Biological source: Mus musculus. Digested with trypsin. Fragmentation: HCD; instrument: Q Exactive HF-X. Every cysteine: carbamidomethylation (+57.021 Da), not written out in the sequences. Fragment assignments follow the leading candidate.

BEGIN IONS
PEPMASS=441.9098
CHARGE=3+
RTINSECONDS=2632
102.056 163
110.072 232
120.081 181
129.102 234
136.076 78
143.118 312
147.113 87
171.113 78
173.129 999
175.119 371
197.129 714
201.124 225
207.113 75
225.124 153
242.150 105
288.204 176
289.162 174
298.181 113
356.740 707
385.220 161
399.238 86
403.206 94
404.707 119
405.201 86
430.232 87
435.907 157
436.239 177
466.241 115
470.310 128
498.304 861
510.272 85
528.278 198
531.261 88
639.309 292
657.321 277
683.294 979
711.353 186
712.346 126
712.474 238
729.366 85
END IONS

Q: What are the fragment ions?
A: y1 at 175.119, y2 at 289.162, y3 at 403.206, y4 at 531.261, y6 at 729.366, b3 at 385.220, b4 at 498.304, b5++ at 298.181, y6-H2O at 711.353, y6-NH3 at 712.346, y7-H2O++ at 404.707, y7-NH3++ at 405.201, a4 at 470.310, parent-H2O+++ at 435.907, parent-NH3+++ at 436.239

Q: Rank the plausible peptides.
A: DRLLPPTQNNR
Assignment confidence: confident, 99%
Could also be: none close

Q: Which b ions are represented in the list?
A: b3, b4 and b5.